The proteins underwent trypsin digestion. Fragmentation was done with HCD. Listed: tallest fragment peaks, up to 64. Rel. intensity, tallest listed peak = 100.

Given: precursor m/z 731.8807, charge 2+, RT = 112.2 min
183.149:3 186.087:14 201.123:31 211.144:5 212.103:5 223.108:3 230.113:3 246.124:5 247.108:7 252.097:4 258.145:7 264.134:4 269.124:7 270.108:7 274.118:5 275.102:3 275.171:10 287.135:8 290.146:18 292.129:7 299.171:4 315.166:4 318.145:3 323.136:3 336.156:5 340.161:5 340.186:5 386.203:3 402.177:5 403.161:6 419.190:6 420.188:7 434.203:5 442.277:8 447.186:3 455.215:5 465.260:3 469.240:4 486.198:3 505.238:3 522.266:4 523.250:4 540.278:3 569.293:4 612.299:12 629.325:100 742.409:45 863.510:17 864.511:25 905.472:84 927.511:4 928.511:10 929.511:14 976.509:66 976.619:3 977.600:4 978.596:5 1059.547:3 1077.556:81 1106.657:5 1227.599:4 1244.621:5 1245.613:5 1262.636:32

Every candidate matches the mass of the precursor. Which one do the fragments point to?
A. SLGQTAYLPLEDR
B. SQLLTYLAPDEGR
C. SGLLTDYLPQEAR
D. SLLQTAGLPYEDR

It's A: SLGQTAYLPLEDR. Counting the matched b and y ions gives 11 for A, 0 for B, 1 for C and 4 for D.

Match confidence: 0.99
Peak annotations: y5 at 629.325; y7 at 905.472; y9 at 1077.556; y8 at 976.509; y6 at 742.409; y11 at 1262.636; b2 at 201.123; y2 at 290.146; internal-GQ at 186.087; y5-NH3 at 612.299; internal-GQT at 287.135; internal-GQT-H2O at 269.124; b3 at 258.145; y3 at 419.190; internal-PLE at 340.186; internal-QT-H2O at 212.103; internal-PLED at 455.215; internal-TAY at 336.156; y11-NH3 at 1245.613; y11-H2O at 1244.621; internal-LP at 211.144; b5-H2O at 469.240; internal-LGQ at 299.171; b4 at 386.203; internal-QT at 230.113; b6-H2O at 540.278; internal-LP-CO at 183.149; internal-TAY-H2O at 318.145; y9-H2O at 1059.547